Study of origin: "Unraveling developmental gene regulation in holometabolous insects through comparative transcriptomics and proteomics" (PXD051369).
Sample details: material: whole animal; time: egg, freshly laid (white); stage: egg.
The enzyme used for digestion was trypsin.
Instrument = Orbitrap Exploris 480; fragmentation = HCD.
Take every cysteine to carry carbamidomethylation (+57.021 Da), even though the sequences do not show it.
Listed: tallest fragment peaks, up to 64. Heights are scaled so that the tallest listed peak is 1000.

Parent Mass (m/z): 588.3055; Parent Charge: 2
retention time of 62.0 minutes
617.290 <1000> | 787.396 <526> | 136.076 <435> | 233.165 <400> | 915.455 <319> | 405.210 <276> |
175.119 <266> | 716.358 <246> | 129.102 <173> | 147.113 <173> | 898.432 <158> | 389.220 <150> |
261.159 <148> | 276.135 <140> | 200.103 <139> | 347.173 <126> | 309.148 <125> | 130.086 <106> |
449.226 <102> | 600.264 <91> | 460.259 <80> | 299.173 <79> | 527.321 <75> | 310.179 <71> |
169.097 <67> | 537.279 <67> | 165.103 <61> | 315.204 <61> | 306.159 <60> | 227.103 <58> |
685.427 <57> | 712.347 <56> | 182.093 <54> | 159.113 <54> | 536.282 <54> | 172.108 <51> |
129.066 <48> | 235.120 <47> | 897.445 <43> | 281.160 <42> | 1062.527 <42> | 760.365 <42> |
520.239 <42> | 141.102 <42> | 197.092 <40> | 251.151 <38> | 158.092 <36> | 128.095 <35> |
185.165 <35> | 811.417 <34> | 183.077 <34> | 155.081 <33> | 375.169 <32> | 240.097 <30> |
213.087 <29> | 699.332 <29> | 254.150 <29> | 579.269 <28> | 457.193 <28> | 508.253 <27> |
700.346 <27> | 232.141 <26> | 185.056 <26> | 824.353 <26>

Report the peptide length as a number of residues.
The peptide is 10 residues long.

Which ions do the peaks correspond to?
y1: 175.12
y3: 405.21
y4: 520.24
y5: 617.29
y5^2: 309.15
y6: 716.36
y7: 787.40
y8: 915.46
y9: 1062.53
b2: 261.16
b3: 389.22
b4: 460.26
y1-NH3: 158.09
y5-NH3: 600.26
y6-NH3: 699.33
y8-H2O: 897.45
y8-NH3: 898.43
y8-H2O^2: 449.23
a2: 233.17
int QA-CO: 172.11
int QA: 200.10
int PD: 213.09
int FQ: 276.14
int QAV: 299.17
int FQA: 347.17

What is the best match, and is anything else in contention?
LFQAVPDTER (confident, 99%)

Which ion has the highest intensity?
At m/z 617.290 the ion is y5, which denotes the last 5 residues (PDTER), charge 1+.

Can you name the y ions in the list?
y1, y3, y4, y5, y6, y7, y8 and y9.

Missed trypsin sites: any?
Zero missed sites.

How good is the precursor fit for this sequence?
Calculated m/z 588.3064 implies an error of -1.5 ppm.